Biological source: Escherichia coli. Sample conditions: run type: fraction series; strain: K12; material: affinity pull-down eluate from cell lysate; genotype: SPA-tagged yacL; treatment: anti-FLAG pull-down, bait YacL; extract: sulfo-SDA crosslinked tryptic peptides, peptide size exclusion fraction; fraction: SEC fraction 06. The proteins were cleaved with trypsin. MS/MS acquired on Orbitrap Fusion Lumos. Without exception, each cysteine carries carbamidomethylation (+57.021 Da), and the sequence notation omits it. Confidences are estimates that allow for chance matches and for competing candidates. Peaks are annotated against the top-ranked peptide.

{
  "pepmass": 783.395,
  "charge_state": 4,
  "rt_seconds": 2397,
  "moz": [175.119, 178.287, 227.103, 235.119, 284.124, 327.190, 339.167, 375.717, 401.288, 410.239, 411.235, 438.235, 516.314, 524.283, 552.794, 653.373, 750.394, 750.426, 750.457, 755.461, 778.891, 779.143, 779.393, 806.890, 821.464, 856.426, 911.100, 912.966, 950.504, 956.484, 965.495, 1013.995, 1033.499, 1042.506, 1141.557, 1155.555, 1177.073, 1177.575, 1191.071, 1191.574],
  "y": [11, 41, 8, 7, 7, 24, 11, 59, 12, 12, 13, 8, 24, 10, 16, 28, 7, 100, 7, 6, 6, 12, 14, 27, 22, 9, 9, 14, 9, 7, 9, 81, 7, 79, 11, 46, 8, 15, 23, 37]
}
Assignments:
175.119: y1
401.288: y3
516.314: y4
653.373: y5
327.190: y5++
750.426: y6
375.717: y6++
821.464: y7
411.235: y7++
950.504: y8
524.283: y9++
552.794: y10++
339.167: b3
438.235: b4
806.890: b14++
856.426: b15++
912.966: b16++
956.484: b17++
1013.995: b18++
1042.506: b19++
1155.555: b21++
1191.071: b22++
1033.499: b19-H2O++
410.239: a4
778.891: precursor-H2O++++
779.143: precursor-NH3++++
227.103: int PE
235.119: int PH
284.124: int GPE
779.393: precursor-NH3++++ 13C
1191.574: b22++ 13C
Rank 1: (pyro)-QLNVFEGERVERGDVISDGPEAPHDILR, probability 0.99
Calculated monoisotopic mass: 3129.5479 Da
Explained intensity: 87%
Bond coverage: 15 of 27
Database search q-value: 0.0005
Species: Escherichia coli
Neutral mass: 3129.551 Da